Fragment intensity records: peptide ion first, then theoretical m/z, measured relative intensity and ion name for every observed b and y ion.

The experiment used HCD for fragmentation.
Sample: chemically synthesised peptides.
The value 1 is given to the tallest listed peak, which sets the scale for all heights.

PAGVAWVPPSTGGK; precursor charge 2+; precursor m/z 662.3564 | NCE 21
(169.10,0.05) [b2]
(226.12,0.05) [b3]
(325.19,0.31) [b4]
(396.22,0.27) [b5]
(546.29,0.02) [y6]
(582.30,0.27) [b6]
(643.34,1.00) [y7]
(681.37,0.61) [b7]
(742.41,0.28) [y8]
(778.42,0.02) [b8]
(928.49,0.33) [y9]
(999.53,0.38) [y10]
(1098.59,0.02) [y11]
(1155.62,0.06) [y12]

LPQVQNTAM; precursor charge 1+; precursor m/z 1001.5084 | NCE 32
(150.06,0.05) [y1]
(211.14,0.35) [b2]
(221.10,0.04) [y2]
(339.20,1.00) [b3]
(438.27,0.96) [b4]
(564.24,0.11) [y5]
(566.33,0.50) [b5]
(680.37,0.31) [b6]
(781.42,0.12) [b7]
(852.46,0.08) [b8]
(888.42,0.24) [y8]

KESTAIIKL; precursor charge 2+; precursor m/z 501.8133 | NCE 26
(132.10,0.11) [y1]
(258.14,0.07) [b2]
(260.20,0.84) [y2]
(345.18,0.02) [b3]
(373.28,0.20) [y3]
(436.27,0.07) [b8^2+]
(486.36,0.04) [y4]
(517.26,0.09) [b5]
(557.40,0.04) [y5]
(630.35,0.49) [b6]
(658.45,0.02) [y6]
(743.43,1.00) [b7]
(745.48,0.27) [y7]
(871.52,0.07) [b8]
(874.52,0.31) [y8]

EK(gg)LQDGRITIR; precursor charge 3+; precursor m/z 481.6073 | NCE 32
(175.12,0.09) [y1]
(358.23,0.79) [y6^2+]
(372.19,0.03) [b2]
(389.25,0.04) [y3]
(415.75,0.20) [y7^2+]
(479.78,0.47) [y8^2+]
(485.27,0.03) [b3]
(502.33,0.04) [y4]
(536.32,1.00) [y9^2+]
(657.39,0.06) [y10^2+]
(715.46,0.01) [y6]
(728.36,0.02) [b5]